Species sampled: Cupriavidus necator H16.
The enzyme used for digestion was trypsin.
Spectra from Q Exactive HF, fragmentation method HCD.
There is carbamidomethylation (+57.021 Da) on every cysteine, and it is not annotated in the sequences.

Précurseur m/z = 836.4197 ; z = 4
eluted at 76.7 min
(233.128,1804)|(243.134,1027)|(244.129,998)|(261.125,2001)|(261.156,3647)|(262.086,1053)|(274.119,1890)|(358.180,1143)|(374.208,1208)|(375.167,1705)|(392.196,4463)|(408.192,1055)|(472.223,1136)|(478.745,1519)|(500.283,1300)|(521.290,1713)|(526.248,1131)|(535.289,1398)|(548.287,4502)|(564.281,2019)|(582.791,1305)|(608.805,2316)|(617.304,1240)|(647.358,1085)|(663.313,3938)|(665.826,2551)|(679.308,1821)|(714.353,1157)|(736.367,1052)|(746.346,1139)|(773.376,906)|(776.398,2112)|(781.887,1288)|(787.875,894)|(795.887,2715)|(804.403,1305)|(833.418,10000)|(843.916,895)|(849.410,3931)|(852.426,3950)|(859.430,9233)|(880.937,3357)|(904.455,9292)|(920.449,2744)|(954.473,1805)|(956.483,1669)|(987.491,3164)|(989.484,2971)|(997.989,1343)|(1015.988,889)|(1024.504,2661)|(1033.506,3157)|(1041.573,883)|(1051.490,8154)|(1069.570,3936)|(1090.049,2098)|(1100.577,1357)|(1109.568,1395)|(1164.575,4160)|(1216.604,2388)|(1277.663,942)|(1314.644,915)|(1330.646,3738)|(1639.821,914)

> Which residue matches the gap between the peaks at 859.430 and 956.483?
Between the peaks lies a gap of 97.053, matching proline (P), for which the residue mass is 97.053.

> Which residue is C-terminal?
Residue: lysine (K).

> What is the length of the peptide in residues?
30 residues.

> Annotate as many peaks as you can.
[(261.156, "y2"), (392.196, "y3"), (548.287, "y5"), (663.313, "y6"), (776.398, "y7"), (833.418, "y8"), (904.455, "y9"), (1051.490, "y10"), (526.248, "y10^2"), (1164.575, "y11"), (582.791, "y11^2"), (1277.663, "y12"), (1639.821, "y16"), (243.134, "b2"), (500.283, "b4"), (859.430, "b7"), (956.483, "b8"), (478.745, "b8^2"), (1069.570, "b9"), (535.289, "b9^2"), (1216.604, "b10"), (608.805, "b10^2"), (1330.646, "b11"), (665.826, "b11^2"), (714.353, "b12^2"), (795.887, "b13^2"), (852.426, "b14^2"), (880.937, "b15^2"), (954.473, "b16^2"), (997.989, "b17^2"), (1033.506, "b18^2"), (1090.049, "b19^2"), (244.129, "y2-NH3"), (375.167, "y3-NH3"), (987.491, "y10-CH4SO"), (1100.577, "y11-CH4SO"), (843.916, "b14-NH3^2"), (1024.504, "b18-H2O^2"), (1041.573, "a9"), (261.125, "internal LM[+15.9949]"), (262.086, "internal M[+15.9949]N"), (358.180, "internal PLM[+15.9949]"), (374.208, "internal PYL"), (472.223, "internal PLM[+15.9949]N")]

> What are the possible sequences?
IETRFPDPLM[+15.9949]NPYLGFSALLM[+15.9949]AGLDGVMNK, very strong, 99%

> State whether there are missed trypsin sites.
Cleavage was missed after R4, for a total of 1.

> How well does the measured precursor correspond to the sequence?
Expected m/z 836.4197; deviation 0.0 ppm.

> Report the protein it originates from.
Glutamine synthetase (glnA1, Q0K990), residues 359 to 388.

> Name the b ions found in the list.
b2, b4, b7, b8, b9, b10, b11, b12, b13, b14, b15, b16, b17, b18 and b19.